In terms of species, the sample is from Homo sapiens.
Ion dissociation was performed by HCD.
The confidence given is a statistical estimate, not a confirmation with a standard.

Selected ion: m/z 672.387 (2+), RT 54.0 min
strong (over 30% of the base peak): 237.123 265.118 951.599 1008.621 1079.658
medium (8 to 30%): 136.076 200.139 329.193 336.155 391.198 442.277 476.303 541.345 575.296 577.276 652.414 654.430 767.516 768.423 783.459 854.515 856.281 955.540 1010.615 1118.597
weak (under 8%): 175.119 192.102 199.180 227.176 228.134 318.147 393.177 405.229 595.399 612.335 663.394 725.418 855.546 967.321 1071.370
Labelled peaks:
ion	m/z
y1	175.119
y3	329.193
y4	442.277
y5	541.345
y6	654.430
y7	767.516
y9	951.599
y9^2	476.303
y10	1008.621
y11	1079.658
b2	265.118
b3	336.155
b4	393.177
b3-18	318.147
a2	237.123
int LL-28	199.180
int LL	227.176
imm Y	136.076
Sequence: TYAGPSLLVLGPR [very high, 99%]
PTMs: none
Explained intensity: 68%
Protein match: Unconventional myosin-XVIIIa (MYO18A, Q92614)
Order not shown by the fragments: T1-Y2, P5-S6, G11-P12